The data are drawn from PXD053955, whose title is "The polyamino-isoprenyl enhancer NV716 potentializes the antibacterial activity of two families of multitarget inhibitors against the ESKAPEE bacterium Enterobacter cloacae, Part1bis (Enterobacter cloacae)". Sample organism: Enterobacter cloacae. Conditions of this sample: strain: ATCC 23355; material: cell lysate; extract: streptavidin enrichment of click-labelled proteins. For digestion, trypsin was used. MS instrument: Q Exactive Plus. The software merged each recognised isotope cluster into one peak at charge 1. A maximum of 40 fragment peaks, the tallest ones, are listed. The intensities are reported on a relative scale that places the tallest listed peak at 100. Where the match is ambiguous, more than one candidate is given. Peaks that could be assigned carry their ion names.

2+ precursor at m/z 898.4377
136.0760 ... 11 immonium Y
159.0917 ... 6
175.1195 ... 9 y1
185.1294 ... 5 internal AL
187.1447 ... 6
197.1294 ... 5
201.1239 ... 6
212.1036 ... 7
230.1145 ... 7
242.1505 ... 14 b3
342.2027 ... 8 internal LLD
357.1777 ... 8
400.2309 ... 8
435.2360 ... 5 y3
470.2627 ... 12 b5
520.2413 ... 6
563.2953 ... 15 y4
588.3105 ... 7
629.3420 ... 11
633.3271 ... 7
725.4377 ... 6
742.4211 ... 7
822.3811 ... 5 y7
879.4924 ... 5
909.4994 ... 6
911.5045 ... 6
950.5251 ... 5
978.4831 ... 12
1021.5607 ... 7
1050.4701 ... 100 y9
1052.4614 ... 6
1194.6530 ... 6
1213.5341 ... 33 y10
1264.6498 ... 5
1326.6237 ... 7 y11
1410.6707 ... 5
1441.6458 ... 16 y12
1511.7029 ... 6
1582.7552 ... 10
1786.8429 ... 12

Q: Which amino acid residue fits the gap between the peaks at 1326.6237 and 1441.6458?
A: The match is aspartate (D): gap 115.0221, residue mass 115.0269.

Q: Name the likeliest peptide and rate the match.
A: GALLDLYPMGSDQPYR (confidence 99%)

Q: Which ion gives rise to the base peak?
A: At m/z 1050.4701: y9, corresponding to the last 9 residues (PMGSDQPYR), charge 1+.

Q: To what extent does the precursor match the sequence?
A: With a calculated m/z of 898.4378, the error comes to -0.1 ppm.

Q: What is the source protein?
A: Transcription-repair-coupling factor (mfd, A0A7H8UIK5), residues 166 to 181 (not unique: other genes encoding it, 1).

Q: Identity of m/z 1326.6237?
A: Ion: y11. m/z: 1326.6237. Corresponds to the last 11 residues (LYPMGSDQPYR), charge 1+.